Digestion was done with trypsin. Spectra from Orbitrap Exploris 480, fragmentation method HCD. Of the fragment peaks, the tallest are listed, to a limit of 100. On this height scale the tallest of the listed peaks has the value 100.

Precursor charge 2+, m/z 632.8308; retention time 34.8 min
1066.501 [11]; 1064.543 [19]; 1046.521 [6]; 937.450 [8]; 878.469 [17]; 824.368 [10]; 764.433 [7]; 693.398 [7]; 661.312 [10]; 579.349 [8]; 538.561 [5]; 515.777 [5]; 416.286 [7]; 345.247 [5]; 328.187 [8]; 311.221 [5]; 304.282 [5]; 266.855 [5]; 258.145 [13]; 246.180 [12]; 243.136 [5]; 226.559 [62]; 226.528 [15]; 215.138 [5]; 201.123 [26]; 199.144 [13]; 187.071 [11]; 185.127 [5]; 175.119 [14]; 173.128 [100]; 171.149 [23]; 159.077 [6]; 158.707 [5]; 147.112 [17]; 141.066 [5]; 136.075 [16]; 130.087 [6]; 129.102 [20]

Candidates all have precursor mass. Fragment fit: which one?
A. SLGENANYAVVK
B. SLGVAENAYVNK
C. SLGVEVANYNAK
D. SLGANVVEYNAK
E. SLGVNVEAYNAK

Answer: A
Counting the matched b and y ions gives 11 for A, 4 for B, 4 for C, 4 for D and 4 for E.

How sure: 0.99
Marked peaks:
ion	m/z
y1	147.112
y2	246.180
y3	345.247
y4	416.286
y5	579.349
y6	693.398
y7	764.433
y8	878.469
y10	1064.543
b2	201.123
b3	258.145
y1-H2O	129.102
y1-NH3	130.087
y10-H2O	1046.521
a2	173.128
int GE-CO	159.077
int VV-CO	171.149
int GE	187.071
int VV	199.144
imm Y	136.075